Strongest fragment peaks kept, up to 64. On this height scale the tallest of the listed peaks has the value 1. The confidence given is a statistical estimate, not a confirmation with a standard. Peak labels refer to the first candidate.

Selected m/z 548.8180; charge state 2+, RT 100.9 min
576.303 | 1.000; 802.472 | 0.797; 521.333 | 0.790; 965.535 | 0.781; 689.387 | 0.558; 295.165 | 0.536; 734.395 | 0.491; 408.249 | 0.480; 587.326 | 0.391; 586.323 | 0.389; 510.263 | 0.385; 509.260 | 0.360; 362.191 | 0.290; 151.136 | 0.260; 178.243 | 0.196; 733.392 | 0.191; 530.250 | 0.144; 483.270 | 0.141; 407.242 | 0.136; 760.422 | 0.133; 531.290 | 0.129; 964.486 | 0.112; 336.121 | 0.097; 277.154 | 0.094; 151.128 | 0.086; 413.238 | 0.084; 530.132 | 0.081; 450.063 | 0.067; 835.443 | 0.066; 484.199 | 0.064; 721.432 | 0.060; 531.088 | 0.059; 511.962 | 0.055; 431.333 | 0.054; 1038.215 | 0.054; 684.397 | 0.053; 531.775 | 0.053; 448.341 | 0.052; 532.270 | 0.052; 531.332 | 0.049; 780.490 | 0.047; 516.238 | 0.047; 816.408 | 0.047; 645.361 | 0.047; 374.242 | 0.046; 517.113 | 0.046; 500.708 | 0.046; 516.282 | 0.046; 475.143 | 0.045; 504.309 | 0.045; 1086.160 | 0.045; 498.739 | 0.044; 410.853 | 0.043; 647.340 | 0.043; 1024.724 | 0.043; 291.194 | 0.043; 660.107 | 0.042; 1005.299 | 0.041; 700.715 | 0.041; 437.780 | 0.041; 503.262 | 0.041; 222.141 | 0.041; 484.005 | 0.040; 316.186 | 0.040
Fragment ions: 277.15 y2-18, 295.17 y2, 408.25 y3, 413.24 b4, 521.33 y4, 576.30 b5, 684.40 y5, 689.39 b6, 802.47 b7, 965.54 b8
Proposed sequence: LLDAYLLYI
Posterior probability: 98%
Mods: none
Matched intensity: 47%
Cleavages seen: 5 of 8
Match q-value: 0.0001
Apparently also in the isolation window: FLPDIFTEL, charge 2, m/z 547.79; its peaks: 362.19 y3, 509.26 y4, 586.32 b5, 733.39 b6

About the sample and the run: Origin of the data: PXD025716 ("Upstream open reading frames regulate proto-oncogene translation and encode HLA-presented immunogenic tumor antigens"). Sample: Homo sapiens. Sample conditions: material: CD34-enriched hematopoietic progenitor cells from mobilized blood; clinical group: benign (no hematological malignancy); extract: HLA class I peptides (W6/32 immunoaffinity); method: nano-LC-MS/MS, Orbitrap Fusion Lumos, CID, positive. Which protease was used? None; the peptides were measured undigested. The method of fragmentation was CID.